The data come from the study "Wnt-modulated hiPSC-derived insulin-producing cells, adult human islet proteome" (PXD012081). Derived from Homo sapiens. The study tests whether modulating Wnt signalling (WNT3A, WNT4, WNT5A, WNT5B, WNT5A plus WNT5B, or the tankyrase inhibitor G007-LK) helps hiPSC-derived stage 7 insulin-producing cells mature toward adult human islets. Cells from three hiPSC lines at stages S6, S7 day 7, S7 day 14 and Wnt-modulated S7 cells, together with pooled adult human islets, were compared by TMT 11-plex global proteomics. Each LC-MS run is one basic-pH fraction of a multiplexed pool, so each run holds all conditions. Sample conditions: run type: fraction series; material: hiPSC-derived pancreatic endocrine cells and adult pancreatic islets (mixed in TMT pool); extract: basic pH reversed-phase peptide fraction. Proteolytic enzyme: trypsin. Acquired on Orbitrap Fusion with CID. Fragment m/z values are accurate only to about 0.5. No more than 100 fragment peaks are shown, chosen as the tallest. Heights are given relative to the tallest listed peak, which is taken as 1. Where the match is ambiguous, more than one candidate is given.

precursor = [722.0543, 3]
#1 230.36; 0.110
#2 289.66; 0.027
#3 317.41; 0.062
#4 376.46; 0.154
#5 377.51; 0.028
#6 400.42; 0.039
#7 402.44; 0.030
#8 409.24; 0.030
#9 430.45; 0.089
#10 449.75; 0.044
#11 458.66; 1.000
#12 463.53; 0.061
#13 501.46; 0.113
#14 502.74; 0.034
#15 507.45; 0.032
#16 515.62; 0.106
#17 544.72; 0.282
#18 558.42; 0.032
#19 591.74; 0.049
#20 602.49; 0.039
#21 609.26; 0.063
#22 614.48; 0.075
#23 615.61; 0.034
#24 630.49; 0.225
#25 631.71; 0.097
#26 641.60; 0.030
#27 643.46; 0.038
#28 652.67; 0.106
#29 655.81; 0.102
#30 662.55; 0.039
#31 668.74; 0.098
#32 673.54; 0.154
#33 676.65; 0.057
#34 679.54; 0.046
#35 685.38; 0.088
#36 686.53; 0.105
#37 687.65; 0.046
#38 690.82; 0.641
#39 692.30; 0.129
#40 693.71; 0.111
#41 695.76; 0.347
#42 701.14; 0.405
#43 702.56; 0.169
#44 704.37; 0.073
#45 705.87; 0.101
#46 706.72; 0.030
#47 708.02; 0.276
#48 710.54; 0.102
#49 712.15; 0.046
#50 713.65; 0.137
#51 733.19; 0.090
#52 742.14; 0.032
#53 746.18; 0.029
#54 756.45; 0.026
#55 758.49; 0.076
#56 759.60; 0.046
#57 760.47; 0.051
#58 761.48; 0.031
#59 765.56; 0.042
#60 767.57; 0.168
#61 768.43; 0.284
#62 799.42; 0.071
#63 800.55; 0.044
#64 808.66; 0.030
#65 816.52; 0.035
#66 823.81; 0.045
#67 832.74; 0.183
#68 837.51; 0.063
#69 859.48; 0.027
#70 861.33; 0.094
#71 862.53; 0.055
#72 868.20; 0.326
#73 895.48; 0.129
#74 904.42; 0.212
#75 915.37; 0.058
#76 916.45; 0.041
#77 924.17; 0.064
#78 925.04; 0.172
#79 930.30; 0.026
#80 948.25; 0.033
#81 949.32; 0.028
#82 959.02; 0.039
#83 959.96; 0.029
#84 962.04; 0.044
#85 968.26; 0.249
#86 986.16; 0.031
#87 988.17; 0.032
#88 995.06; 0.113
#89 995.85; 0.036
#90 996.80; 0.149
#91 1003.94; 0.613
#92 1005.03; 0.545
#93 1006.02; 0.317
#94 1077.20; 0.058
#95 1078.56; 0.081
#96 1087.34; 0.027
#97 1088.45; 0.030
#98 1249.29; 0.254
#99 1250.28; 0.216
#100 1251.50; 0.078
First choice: [+229.1629]-SLAEAC[+57.0215]SEGDVNAVRK[+229.1629] - 99%
Modifications: a TMT 6/10/11-plex tag on the N-terminus, carbamidomethylation on C6 and a TMT 6/10/11-plex tag on K16; Calculated monoisotopic mass: 2163.1360 Da; Error: +2.4 ppm; Explained intensity: 28%; Bonds covered: 11 of 15; Source protein: Ankyrin repeat domain-containing protein 17 (ANKRD17, O75179); Taxon: Homo sapiens; Measured neutral mass: 2163.141 Da; Residues the ladder does not order: A5-C6, S7-E8, G9-D10, V14-R15
Fragment ions:
  317.41 b1
  376.46 y1
  377.51 y1 iso1
  402.44 a2
  430.45 b2
  458.66 y6++
  501.46 b3
  544.72 y8++
  614.48 y3-NH3
  615.61 y3-NH3 iso1
  630.49 b4
  652.67 y10++
  673.54 a5
  702.56 y4
  767.57 b13++
  816.52 y5
  832.74 y13++
  861.33 b6
  868.20 y14++